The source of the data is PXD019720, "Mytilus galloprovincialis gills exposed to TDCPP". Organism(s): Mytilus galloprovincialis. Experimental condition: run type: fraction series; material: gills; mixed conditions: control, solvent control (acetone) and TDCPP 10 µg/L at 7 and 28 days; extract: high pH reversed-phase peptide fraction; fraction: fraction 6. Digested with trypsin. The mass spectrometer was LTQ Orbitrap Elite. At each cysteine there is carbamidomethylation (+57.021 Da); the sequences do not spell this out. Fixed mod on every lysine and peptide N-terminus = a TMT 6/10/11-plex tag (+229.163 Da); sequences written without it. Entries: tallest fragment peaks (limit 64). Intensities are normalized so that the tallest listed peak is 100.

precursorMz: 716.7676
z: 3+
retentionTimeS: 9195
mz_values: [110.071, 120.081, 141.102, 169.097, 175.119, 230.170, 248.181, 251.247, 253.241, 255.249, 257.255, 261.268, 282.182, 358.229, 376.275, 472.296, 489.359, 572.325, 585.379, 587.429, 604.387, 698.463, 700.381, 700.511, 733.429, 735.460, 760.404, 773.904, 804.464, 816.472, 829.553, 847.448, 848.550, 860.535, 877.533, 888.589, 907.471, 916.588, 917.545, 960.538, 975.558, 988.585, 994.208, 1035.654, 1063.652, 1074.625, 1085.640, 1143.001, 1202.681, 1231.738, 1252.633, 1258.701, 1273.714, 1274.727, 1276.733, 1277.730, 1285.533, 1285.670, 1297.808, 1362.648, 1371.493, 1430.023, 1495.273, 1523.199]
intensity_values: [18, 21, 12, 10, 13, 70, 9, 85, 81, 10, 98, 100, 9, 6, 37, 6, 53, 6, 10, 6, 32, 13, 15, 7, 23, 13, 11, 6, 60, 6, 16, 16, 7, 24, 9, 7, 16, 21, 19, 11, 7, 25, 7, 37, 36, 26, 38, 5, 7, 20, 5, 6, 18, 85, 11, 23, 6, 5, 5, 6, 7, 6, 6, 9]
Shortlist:
  KLESFPALAEDLK (prob. 99%)
Mods: only the fixed ones; Chemical formula: C91[13C]12H169N18[15N]3O27; Precursor mass error: -0.0 ppm; Protein match: Adenylosuccinate synthase (MGAL_10B065893, A0A8B6BXI6); Neutral mass: 2147.281 Da; Stretches of unproven order: none
Fragment annotation: 120.08 (F immonium) | 230.17 (cleaved tag) | 282.18 (int(PAL)) | 376.28 (y1) | 489.36 (y2) | 587.43 (b1) | 604.39 (y3) | 700.51 (b2) | 733.43 (y4) | 804.46 (y5) | 829.55 (b3) | 888.59 (a4) | 916.59 (b4) | 917.55 (y6) | 988.59 (y7) | 1035.65 (a5) | 1063.65 (b5) | 1085.64 (y8) | 1231.74 (b7)